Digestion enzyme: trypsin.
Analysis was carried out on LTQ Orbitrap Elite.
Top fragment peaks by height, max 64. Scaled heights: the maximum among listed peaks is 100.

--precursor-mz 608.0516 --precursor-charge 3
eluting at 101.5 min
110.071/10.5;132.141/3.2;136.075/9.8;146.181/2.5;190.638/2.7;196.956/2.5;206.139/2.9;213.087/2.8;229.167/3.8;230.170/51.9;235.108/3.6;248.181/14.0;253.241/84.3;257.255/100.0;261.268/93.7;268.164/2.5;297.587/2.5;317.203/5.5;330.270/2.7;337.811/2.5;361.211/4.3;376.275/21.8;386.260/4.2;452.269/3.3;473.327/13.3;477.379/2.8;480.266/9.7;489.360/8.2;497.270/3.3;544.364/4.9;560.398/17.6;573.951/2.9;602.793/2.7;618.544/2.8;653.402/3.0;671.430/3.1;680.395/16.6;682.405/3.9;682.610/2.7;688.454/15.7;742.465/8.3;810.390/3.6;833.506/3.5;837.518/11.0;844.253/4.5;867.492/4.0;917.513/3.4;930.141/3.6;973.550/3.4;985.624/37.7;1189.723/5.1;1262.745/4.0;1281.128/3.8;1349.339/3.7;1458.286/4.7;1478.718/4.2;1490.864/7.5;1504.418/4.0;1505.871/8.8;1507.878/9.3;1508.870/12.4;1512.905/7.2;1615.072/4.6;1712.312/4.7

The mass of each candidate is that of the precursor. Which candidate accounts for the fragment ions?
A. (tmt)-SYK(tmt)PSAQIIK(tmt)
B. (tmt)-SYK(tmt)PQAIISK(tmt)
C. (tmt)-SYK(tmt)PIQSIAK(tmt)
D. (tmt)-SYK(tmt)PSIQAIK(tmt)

Option D, (tmt)-SYK(tmt)PSIQAIK(tmt). b and y ions matched: 6 for A, 5 for B, 7 for C and 9 for D.

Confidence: 0.99
Fragment assignments: 230.170 is whole tag; 985.624 is y7+; 376.275 is y1+; 560.398 is y3+; 688.454 is y4+; 837.518 is b3+; 136.075 is imm(Y); 480.266 is b2+; 489.360 is y2+; 317.203 is b1+; 1262.745 is b7+; 452.269 is a2+; 497.270 is int PSIQA; 671.430 is y4-NH3+